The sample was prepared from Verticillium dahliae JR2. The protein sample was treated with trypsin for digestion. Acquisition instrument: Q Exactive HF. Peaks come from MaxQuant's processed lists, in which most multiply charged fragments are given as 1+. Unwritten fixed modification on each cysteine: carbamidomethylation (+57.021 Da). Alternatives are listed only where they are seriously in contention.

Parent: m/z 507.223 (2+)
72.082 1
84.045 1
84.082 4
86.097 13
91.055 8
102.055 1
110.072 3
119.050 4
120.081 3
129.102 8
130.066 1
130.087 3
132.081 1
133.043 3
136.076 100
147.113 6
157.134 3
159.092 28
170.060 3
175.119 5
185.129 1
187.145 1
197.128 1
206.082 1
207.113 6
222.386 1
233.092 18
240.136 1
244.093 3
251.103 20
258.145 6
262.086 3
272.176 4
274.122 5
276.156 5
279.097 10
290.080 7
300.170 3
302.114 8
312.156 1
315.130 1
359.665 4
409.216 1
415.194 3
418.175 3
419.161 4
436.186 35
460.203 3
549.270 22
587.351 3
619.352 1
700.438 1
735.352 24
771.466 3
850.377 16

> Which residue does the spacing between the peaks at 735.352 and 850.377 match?
Gap: 115.025 | Match: aspartate (D) | Residue mass: 115.027

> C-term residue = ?
Lysine (K).

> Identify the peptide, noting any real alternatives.
- YDWLCEK (prob. 0.99)

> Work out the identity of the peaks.
imm Y: 136.08
y3: 436.19
imm W: 159.09
y5: 735.35
y4: 549.27
a2: 251.10
y6: 850.38
imm L/I: 86.10
b2: 279.10
internal DW: 302.11
y1-H2O: 129.10
internal CE: 290.08
y1: 147.11
y2-H2O: 258.15
internal LC: 274.12
y2: 276.16
imm K-NH3: 84.08
y3-NH3: 419.16
y5-NH3++: 359.67
internal WL-CO: 272.18
y1-NH3: 130.09
internal WL: 300.17
internal WLC: 460.20
internal CE-CO: 262.09
y3-H2O: 418.18
imm C(cam): 133.04
imm E-H2O: 84.05
imm E: 102.06

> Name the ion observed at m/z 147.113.
It is y1 at m/z 147.113: the last residue (K), charge 1+.

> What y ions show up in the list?
y1, y2, y3, y4, y5 and y6.